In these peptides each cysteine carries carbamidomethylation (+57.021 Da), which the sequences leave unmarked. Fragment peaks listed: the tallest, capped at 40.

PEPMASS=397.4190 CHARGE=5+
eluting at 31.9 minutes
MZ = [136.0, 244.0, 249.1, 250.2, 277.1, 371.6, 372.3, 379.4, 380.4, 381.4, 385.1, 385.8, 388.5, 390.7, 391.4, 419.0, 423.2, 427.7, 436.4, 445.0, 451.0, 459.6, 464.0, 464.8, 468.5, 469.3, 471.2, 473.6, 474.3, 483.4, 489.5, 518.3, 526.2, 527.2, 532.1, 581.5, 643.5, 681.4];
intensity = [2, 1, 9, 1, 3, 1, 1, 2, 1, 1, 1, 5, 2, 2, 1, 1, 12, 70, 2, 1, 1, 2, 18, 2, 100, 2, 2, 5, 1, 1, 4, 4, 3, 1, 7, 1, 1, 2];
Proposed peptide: IYIKDENVHTNANVKPK
Match confidence: 99%
Could also be: none
Mods: none
Theoretical neutral mass: 1982.0585 Da
Precursor mass error: +0.0 ppm
Matched intensity: 36%
Bond coverage: 4 of 16
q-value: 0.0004
Source protein: Pyruvate carboxylase (pycA, A0A0H3JRU9)
Species: Staphylococcus aureus
Precursor neutral mass: 1982.059 Da
Fragment ions: {"y7^2": 385.8, "y8^2": 436.4, "y13^3": 489.5, "b2": 277.1, "b4": 518.3, "a2": 249.1, "y8-H2O^2 or y8-NH3^2": 427.7, "imm. Y": 136.0}

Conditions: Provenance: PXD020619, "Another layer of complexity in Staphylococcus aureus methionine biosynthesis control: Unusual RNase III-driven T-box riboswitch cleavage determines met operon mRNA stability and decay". Material from Staphylococcus aureus subsp. aureus str. Newman was analysed. Digestion protease: trypsin. Fragment ions were generated by CID. Fragment tolerance: 0.5 m/z.